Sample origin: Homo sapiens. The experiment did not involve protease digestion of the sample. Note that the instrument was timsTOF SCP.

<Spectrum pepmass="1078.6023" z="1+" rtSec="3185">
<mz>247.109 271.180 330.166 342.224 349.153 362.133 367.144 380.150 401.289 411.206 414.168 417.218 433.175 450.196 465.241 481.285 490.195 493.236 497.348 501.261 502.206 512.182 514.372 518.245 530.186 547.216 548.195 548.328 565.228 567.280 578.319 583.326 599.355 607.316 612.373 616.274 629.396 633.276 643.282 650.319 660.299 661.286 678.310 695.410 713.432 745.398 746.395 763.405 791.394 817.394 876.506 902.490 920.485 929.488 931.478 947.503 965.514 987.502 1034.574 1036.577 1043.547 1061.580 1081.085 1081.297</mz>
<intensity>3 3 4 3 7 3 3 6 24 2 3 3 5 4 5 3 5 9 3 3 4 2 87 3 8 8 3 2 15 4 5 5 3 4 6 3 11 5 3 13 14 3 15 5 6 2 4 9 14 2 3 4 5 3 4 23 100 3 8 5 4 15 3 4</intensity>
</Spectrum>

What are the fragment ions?
330.166 -> int(TDL) | 349.153 -> b(3) | 362.133 -> int(YTD-H2O) | 380.150 -> int(YTD) | 401.289 -> y(3) | 433.175 -> b(4)-NH3 | 450.196 -> b(4) | 493.236 -> int(YTDL) | 497.348 -> y(4)-NH3 | 514.372 -> y(4) | 547.216 -> b(5)-H2O | 548.195 -> b(5)-NH3 | 565.228 -> b(5) | 612.373 -> y(5)-NH3 | 629.396 -> y(5) | 650.319 -> a(6) | 660.299 -> b(6)-H2O | 661.286 -> b(6)-NH3 | 678.310 -> b(6) | 713.432 -> y(6)-NH3 | 763.405 -> a(7) | 791.394 -> b(7) | 929.488 -> b(8)-H2O | 947.503 -> b(8) | 1061.580 -> parent-NH3

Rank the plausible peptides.
GQYTDLLRL [99%]

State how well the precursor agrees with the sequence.
From the calculated m/z, 1078.5891, an error of +12.2 ppm follows.

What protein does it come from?
Serine/threonine-protein phosphatase PP1-beta catalytic subunit (PPP1CB, P62140), residues 66 to 74.

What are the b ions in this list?
b3, b4, b5, b6, b7 and b8.